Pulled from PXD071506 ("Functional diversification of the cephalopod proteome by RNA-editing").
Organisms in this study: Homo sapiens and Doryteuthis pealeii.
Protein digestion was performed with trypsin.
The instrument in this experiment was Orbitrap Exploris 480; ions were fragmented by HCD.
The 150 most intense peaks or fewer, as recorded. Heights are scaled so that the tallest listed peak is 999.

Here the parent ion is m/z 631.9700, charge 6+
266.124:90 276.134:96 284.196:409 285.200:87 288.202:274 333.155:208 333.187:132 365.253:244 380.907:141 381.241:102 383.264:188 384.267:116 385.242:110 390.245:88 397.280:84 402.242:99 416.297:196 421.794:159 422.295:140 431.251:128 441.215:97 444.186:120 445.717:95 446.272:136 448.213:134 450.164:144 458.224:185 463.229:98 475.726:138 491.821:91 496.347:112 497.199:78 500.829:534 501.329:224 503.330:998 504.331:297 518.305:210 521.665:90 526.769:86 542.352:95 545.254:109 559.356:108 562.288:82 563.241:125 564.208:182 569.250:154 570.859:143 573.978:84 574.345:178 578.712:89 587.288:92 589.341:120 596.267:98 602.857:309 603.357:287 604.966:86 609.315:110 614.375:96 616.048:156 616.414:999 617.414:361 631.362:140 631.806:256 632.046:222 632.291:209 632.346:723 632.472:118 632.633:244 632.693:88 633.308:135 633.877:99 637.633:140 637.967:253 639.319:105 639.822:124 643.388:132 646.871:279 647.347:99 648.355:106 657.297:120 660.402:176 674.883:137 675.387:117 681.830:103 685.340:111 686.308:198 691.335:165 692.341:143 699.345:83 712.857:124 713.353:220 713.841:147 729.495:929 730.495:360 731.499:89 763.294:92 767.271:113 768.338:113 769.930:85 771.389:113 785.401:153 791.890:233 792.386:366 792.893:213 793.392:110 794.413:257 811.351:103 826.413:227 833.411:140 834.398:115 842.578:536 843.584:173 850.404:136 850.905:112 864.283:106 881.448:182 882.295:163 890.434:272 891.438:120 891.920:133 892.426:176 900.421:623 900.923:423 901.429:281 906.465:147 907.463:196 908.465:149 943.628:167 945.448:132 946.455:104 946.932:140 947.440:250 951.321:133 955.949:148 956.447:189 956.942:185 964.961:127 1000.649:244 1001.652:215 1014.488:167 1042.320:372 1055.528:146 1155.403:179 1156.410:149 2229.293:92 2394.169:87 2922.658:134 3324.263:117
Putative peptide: KEAESC(cys)DC(cam)LQGFQLTHSLGGGTGSGM(ox)GTLLISKIR
Chance of being right: 0.45
Alternatives: KEAESC(cys)DC(cam)LQGFQLTHSLGGGTGSGM(ox)GTLLLSKIR (prob. 0.45)
These differ only by I and L, which have the same mass.
Measured neutral mass: 3785.776 Da
Identified fragments (best match): y2 = 288.202 | int(QGF) = 333.155 | y6^2 = 365.253 | int(GTLL) = 385.242 | y11^3 = 402.242 | y3 = 416.297 | y7^2 = 421.794 | y7^2+i = 422.295 | y12^3 = 431.251 | b4 = 458.224 | y9-H2O^2 = 491.821 | y9^2 = 500.829 | y9^2+i = 501.329 | y4 = 503.330 | y4+i = 504.331 | b8^2 = 521.665 | b5 = 545.254 | y11-CH4SO^2 = 570.859 | y10^2 = 574.345 | y11^2 = 602.857 | y11^2+i = 603.357 | y5 = 616.414 | y5+i = 617.414 | y13^2 = 674.883 | y13^2+i = 675.387 | y6 = 729.495 | y6+i = 730.495 | y6+2i = 731.499 | b6 = 767.271 | y7 = 842.578 | y7+i = 843.584 | b7-H2O = 864.283 | b7 = 882.295 | y8 = 943.628 | y9 = 1000.649 | y9+i = 1001.652 | b8 = 1042.320 | b9 = 1155.403 | b9+i = 1156.410